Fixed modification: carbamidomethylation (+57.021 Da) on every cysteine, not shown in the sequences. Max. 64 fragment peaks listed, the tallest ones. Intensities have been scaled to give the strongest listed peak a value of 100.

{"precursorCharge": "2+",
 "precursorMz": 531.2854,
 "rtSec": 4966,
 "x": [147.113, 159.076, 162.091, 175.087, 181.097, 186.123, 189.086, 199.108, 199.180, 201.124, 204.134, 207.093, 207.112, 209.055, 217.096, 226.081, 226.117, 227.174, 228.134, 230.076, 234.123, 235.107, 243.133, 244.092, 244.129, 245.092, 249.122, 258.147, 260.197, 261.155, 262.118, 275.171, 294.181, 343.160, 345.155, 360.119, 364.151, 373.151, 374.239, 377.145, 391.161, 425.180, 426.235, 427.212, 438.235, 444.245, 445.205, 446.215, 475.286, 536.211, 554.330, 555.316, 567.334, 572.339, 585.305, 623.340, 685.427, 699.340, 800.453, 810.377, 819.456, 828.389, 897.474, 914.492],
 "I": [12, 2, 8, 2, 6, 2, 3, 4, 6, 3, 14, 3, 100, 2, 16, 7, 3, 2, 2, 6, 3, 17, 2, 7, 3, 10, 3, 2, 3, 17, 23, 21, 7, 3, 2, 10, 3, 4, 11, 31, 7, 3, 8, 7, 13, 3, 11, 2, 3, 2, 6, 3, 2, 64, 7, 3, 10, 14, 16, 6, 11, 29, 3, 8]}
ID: FNDLPTLNK - 99%
Calculated mass: 1060.5553 Da | Share of listed intensity explained: 39% | Backbone bonds with an ion: 8 of 8 | Source protein: 2-oxoadipate dioxygenase/decarboxylase (B9G79_07120, A0A1Z3N7B6) | Taxon: Bdellovibrio bacteriovorus | Measured neutral mass: 1060.556 Da | Residues whose order the peaks leave open: none
Interpreted peaks: 147.113 is y(1); 234.123 is a(2); 244.129 is y(2)-NH3; 245.092 is b(2)-NH3; 261.155 is y(2); 262.118 is b(2); 343.160 is internal NDL; 360.119 is b(3)-NH3; 374.239 is y(3); 377.145 is b(3); 426.235 is internal PTLN; 475.286 is y(4); 554.330 is y(5)-H2O; 555.316 is y(5)-NH3; 572.339 is y(5); 685.427 is y(6); 800.453 is y(7); 897.474 is y(8)-NH3; 914.492 is y(8)

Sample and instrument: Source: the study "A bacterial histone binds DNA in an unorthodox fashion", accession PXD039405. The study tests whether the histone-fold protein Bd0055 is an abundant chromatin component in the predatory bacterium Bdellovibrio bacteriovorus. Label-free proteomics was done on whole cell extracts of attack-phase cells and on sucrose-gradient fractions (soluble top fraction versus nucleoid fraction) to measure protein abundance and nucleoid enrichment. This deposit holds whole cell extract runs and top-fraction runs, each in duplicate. Conditions of this sample: organism: Bdellovibrio bacteriovorus; material: cells; extract: whole cell extract; method: Q Exactive, HCD, 120 min gradient. Enzymatic digestion was performed using trypsin. Fragmentation by HCD.